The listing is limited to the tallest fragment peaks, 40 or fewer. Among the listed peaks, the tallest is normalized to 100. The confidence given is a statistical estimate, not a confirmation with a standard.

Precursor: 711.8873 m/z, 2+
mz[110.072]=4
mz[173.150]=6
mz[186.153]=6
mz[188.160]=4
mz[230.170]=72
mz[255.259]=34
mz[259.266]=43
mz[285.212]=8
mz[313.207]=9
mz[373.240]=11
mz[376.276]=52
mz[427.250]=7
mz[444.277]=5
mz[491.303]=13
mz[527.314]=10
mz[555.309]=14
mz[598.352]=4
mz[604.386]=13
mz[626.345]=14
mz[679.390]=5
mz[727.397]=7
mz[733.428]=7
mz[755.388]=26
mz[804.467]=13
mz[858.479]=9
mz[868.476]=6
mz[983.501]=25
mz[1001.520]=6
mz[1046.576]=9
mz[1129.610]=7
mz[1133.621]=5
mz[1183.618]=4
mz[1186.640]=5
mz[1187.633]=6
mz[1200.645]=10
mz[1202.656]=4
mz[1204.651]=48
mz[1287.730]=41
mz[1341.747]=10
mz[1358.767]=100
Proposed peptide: (+229.16)-M(+15.99)NQAELDK(+229.16) - 99%
Modifications: a TMT 6/10/11-plex tag on the N-terminus, oxidation on M1 and a TMT 6/10/11-plex tag on K8
Formula: C54[13C]8H105N13[15N]2O20S
Error: +0.7 ppm
Share of listed intensity explained: 40%
Backbone bonds with an ion: 6 of 7
Protein match: Uncharacterized protein (KIW84_032351, A0A9D4XUM7)
Neutral mass: 1421.760 Da
Stretches of unproven order: N2-Q3
Ion assignments:
  230.170 whole tag
  376.276 y1
  755.388 b5-CH4SO
  983.501 b7-CH4SO
  626.345 b4-CH4SO
  555.309 b3-CH4SO
  804.467 y5
  491.303 y2
  604.386 y3
  1046.576 y7
  427.250 b2-CH4SO
  733.428 y4
  868.476 b6-CH4SO

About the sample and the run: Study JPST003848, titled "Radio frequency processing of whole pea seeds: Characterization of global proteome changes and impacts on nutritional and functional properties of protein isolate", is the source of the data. The sample originates from Lathyrus oleraceus subsp. oleraceus. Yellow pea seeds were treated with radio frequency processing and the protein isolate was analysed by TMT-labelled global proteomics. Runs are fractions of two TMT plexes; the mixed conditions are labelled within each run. Experimental condition: material: seed protein isolate. The sample was digested using trypsin. Data acquired on Q Exactive.